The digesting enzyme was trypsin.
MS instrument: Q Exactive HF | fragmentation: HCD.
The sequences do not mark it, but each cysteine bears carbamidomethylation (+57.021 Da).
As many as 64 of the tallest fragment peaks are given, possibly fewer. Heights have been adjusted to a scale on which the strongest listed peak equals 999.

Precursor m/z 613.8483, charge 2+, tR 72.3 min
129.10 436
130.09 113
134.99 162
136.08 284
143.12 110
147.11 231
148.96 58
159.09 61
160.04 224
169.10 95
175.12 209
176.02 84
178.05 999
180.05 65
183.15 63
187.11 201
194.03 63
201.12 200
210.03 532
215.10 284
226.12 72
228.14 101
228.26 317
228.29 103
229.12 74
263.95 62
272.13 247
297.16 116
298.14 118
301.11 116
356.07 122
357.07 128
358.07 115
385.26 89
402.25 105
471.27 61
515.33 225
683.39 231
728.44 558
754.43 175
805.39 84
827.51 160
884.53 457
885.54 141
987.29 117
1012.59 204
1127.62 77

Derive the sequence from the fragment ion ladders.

The precursor ion at m/z 613.8483 carries charge 2+, so its neutral mass is 1225.682 Da.

y series | from C-terminus | start H2O + H+ (19.018):
y1 175.12: +156.10 = R
y3 402.25: +227.13 = a gap that fits A + R, or L/I + N, or Q + V (order open)
y4 515.33: +113.08 = L/I
y6 728.44: +213.11 = a gap that fits G + R, or N + V (order open)
y7 827.51: +99.07 = V
y8 884.53: +57.02 = G
y(n) 1012.59: +128.06 = a gap that fits Q, or A + G (order open)
y(n) 1127.62: +115.03 = D
The gap from the last y ion to the whole peptide (MH+) is 99.07, which corresponds to V

The b series goes from the N-terminus, and its starting value is a proton (1.007):
b2 215.10: +214.09 = a gap that fits D + V (order open)
b3 272.13: +57.03 = G

Joining the ladders at b 272.13 and y 884.53: 71.04 = A

Reading, N- to C-terminus: VDGAGV<213.11>L<227.13>R (unresolved stretches are given as masses). Mass does not tell L from I, so L stands for either.

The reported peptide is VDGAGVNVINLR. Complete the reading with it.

NV accounts for the 213.11 gap (calc. 213.111).
NL accounts for the 227.13 gap (calc. 227.127).
The peptide's calculated mass is 1225.678 Da.

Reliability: 99%
Assignments: y1 at 175.12; y3 at 402.25; y4 at 515.33; y6 at 728.44; y7 at 827.51; y8 at 884.53; y10 at 1012.59; y11 at 1127.62; b2 at 215.10; b3 at 272.13; a2 at 187.11; int AGV at 228.14; int DGAG at 301.11